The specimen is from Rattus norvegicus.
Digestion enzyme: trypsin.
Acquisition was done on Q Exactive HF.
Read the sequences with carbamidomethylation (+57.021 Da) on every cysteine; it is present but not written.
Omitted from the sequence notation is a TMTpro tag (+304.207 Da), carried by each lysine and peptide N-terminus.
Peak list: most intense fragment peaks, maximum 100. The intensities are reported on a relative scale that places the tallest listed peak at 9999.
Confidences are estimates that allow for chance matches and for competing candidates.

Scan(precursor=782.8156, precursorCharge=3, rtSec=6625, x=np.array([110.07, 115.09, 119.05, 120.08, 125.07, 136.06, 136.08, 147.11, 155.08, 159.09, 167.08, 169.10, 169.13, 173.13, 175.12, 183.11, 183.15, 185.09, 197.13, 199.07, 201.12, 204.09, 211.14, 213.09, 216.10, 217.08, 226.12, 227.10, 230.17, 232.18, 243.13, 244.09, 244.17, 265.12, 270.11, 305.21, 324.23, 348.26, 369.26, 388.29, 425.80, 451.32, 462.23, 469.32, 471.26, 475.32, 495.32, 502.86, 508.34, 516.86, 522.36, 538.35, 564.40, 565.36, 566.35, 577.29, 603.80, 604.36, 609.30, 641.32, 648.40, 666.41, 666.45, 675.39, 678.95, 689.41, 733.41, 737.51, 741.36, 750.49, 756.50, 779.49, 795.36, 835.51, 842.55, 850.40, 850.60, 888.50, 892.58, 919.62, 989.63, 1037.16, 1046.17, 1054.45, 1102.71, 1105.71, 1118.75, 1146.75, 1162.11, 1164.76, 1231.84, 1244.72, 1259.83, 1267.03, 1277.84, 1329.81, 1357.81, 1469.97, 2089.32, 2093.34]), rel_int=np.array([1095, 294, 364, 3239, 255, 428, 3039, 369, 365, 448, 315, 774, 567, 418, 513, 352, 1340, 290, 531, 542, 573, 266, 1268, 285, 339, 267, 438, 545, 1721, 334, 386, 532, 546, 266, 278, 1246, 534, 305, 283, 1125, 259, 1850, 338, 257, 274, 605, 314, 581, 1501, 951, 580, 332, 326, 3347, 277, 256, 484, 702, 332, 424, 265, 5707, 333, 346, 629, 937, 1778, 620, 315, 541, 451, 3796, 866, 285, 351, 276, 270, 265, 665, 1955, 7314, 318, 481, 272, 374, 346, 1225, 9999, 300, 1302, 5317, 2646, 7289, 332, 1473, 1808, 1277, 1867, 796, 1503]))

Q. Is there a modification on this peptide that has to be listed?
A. Yes, the peptide bears phosphorylation on S3.

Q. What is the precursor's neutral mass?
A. The expression (m/z − 1.00728) × 3 evaluates to 2345.425 Da.

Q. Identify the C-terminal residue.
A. That is lysine (K).

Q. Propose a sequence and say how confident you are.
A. KLS(+79.97)LNIPIITGGK (99%)

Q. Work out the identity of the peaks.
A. {"y1 +K": 451.32, "y2 +G": 508.34, "y3 +G": 565.36, "y4 +T": 666.41, "y5 +I": 779.49, "y6 +I": 892.58, "y7 +P": 989.63, "y7^2+": 495.32, "y8 +I": 1102.71, "b1 +K": 737.51, "b1^2+": 369.26, "b2 +L": 850.60, "b2^2+": 425.80, "b5 +S(+79.97)LN": 1244.72, "b6 +I": 1357.81, "y4-H2O": 648.40, "b3-H3PO4": 919.62, "b4-H3PO4^2+": 516.86, "b5-H3PO4": 1146.75, "b6-H3PO4": 1259.83, "b7-H3PO4^2+": 678.95, "b8-H3PO4": 1469.97, "b10-H3PO4^2+": 842.55, "a6": 1329.81, "internal IP-CO": 183.15, "internal IP": 211.14, "internal TGG": 216.10, "internal IPI": 324.23, "intact tag": 305.21}

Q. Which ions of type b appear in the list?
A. b1, b2, b5 and b6.

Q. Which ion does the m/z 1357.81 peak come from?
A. The signal at m/z 1357.81 is annotated b6: the first 6 residues (KLSLNI), charge 1+.

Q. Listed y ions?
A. y1, y2, y3, y4, y5, y6, y7 and y8.